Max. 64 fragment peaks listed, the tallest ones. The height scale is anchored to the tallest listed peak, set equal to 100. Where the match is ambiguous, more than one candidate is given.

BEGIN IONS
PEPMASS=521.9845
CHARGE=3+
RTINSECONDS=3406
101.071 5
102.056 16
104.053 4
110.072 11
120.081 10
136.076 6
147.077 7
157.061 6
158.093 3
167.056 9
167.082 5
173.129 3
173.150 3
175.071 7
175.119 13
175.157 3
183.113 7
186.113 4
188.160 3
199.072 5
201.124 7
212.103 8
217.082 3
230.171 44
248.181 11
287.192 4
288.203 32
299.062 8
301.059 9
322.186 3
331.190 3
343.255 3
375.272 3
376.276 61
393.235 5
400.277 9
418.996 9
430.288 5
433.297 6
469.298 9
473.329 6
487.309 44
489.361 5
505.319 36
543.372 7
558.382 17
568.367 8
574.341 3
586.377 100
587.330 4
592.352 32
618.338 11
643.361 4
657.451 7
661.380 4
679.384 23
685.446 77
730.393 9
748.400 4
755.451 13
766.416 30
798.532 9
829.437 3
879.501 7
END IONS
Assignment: [TMT6plex]-GLSVVLSSSEK[TMT6plex], 99%
Mods: a TMT 6/10/11-plex tag on the N-terminus and a TMT 6/10/11-plex tag on K11; Calculated mass: 1562.9285 Da; Matched intensity: 71%; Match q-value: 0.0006; Organism: Oreochromis niloticus; Measured neutral mass: 1562.932 Da
Assigned peaks: immonium E at 102.056 | int(SS-CO) at 147.077 | int(SS-H2O) at 157.061 | int(LS-CO) at 173.129 | int(SS) at 175.071 | int(LS-H2O) at 183.113 | int(SE-H2O) at 199.072 | int(LS) at 201.124 | int(SE) at 217.082 | intact tag at 230.171 | b1 at 287.192 | y4-H2O²⁺ at 331.190 | y1 at 376.276 | b2 at 400.277 | b3-H2O at 469.298 | b3 at 487.309 | y2 at 505.319 | a4 at 558.382 | b4-H2O at 568.367 | y3-H2O at 574.341 | b4 at 586.377 | y3 at 592.352 | a5 at 657.451 | y4-H2O at 661.380 | y4 at 679.384 | b5 at 685.446 | y5-H2O at 748.400 | y5 at 766.416 | b6 at 798.532 | y6 at 879.501

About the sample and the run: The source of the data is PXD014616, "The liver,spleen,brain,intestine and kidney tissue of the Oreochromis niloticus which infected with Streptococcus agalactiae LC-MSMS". Sample organism: Oreochromis niloticus niloticus. Sample details: fraction: 5. Proteins were subjected to digestion with trypsin. The peptide ions were fragmented by HCD; the mass spectrometer was Q Exactive.